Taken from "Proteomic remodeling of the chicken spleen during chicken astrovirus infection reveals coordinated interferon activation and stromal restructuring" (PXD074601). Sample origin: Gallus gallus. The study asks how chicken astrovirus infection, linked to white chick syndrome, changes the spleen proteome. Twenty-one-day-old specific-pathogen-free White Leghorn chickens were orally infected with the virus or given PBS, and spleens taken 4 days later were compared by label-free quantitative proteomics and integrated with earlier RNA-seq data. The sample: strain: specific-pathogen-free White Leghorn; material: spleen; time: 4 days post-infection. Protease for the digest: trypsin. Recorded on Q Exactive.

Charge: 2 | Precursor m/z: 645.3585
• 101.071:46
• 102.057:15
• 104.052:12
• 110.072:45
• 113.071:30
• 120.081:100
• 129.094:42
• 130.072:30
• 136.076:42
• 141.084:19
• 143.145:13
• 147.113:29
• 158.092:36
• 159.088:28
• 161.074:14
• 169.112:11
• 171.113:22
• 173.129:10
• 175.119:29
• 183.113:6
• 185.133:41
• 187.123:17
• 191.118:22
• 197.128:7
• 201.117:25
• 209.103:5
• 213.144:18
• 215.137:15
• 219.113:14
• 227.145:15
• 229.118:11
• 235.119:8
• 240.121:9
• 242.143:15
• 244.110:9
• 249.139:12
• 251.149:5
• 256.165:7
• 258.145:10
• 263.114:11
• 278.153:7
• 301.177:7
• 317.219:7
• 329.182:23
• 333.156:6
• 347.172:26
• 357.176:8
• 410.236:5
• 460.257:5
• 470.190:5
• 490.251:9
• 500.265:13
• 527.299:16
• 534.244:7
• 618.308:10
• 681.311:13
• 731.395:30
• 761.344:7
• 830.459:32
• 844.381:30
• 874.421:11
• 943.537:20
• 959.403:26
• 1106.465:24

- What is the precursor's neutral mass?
  The expression (m/z − 1.00728) × 2 evaluates to 1288.702 Da.

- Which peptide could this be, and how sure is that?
    FAQIVLQDLDK (confident)

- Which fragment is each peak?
  101.071 = imm Q | 120.081 = imm F | 147.113 = y1+ | 191.118 = a2+ | 219.113 = b2+ | 347.172 = b3+ | 357.176 = internal LQD | 460.257 = b4+ | 490.251 = y4+ | 527.299 = y9-H2O++ | 618.308 = y5+ | 731.395 = y6+ | 830.459 = y7+ | 943.537 = y8+